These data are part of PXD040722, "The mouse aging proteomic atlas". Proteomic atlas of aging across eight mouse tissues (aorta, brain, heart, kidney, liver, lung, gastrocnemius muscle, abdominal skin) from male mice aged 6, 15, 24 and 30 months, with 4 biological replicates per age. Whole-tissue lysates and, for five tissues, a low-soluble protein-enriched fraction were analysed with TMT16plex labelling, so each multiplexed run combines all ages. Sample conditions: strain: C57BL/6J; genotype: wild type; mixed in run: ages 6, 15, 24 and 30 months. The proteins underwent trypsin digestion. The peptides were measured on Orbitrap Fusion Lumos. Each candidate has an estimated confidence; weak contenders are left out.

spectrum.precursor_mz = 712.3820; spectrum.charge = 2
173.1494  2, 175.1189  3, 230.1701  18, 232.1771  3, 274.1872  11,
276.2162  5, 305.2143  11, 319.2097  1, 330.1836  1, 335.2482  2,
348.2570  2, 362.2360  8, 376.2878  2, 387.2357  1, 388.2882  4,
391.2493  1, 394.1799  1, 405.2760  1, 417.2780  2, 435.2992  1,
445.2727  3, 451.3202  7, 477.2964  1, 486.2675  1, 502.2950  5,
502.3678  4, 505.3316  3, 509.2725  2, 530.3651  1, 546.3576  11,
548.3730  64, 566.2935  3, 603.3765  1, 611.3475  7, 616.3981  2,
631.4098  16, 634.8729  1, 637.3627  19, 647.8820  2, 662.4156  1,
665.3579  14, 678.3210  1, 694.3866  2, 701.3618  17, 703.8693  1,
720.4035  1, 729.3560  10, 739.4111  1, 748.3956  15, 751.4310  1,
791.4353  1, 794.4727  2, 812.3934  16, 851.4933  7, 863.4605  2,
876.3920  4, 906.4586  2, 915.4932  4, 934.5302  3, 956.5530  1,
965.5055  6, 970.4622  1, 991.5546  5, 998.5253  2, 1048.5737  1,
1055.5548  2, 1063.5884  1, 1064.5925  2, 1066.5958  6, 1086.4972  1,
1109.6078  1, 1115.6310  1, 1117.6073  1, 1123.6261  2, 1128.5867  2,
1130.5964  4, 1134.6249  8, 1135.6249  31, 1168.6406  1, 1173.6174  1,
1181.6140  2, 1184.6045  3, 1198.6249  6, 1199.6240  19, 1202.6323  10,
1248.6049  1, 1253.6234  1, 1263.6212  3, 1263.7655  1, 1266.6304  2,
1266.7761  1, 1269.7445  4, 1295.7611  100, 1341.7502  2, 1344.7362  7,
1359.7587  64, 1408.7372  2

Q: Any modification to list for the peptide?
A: Yes, modified as follows: a TMTpro tag on the N-terminus, oxidation on M2, oxidation on M5 and a TMTpro tag on K7.

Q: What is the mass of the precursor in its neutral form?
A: The m/z less the proton mass (1.00728), all multiplied by 2, is 1422.749 Da.

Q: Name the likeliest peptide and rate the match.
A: [TMTpro]-GM[Oxidation]GYM[Oxidation]PK[TMTpro]
Reliability: 99%

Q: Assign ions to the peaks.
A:
305.2143,cleaved tag
362.2360,b1
445.2727,b2-CH4SO
451.3202,y1
502.2950,b3-CH4SO
509.2725,b2
530.3651,y2-H2O
548.3730,y2
566.2935,b3
631.4098,y3-CH4SO
665.3579,b4-CH4SO
701.3618,a4
703.8693,parent-NH3 2+
729.3560,b4
794.4727,y4-CH4SO
812.3934,b5-CH4SO
851.4933,y5-CH4SO
876.3920,b5
915.4932,y5
998.5253,y6-CH4SO

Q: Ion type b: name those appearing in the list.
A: b1, b2, b3, b4 and b5.

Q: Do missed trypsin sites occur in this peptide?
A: The peptide contains none.